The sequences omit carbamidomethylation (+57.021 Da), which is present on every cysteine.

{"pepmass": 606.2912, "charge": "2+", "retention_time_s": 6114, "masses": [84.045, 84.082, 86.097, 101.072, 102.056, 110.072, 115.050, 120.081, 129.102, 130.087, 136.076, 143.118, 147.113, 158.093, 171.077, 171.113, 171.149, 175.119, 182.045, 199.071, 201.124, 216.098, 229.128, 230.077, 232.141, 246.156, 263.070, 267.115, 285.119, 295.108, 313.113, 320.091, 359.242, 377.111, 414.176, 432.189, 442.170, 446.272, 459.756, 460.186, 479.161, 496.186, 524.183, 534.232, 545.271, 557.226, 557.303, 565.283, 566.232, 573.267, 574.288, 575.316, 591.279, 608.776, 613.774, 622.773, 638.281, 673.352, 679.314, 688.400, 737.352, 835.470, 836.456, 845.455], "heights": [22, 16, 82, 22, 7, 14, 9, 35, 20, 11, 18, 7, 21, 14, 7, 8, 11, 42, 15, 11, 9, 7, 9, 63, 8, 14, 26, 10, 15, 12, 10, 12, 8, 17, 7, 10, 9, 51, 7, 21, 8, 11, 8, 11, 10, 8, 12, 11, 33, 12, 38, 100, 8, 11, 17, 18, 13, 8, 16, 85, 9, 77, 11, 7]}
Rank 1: GGDM[Oxidation]FIESLAR
Conf.: 0.99
Modifications: oxidation on M4
Molecular formula: C51H82N14O18S
Precursor mass error: +2.2 ppm
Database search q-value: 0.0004
Source protein: Glycogen [starch] synthase (gsy-1, Q9U2D9)
Position in protein: 356-366
Peaks accounted for: 175.119 = y(1), 246.156 = y(2), 359.242 = y(3), 446.272 = y(4), 575.316 = y(5), 688.400 = y(6), 835.470 = y(7), 115.050 = b(2), 230.077 = b(3), 377.111 = b(4), 524.183 = b(5), 158.093 = y(1)-NH3, 229.128 = y(2)-NH3, 557.303 = y(5)-H2O, 313.113 = b(4)-CH4SO, 460.186 = b(5)-CH4SO, 573.267 = b(6)-CH4SO, 496.186 = a(5), 574.288 = parent-CH4SO²⁺, 201.124 = int SL, 263.070 = int DM[Oxidation], 320.091 = int GDM[Oxidation], 84.045 = imm. E-H2O, 86.097 = imm. L/I, 102.056 = imm. E, 120.081 = imm. F

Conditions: Species listed for the study: Caenorhabditis elegans and Homo sapiens. Proteins were digested with trypsin. How were the spectra acquired? On Q Exactive HF, using HCD.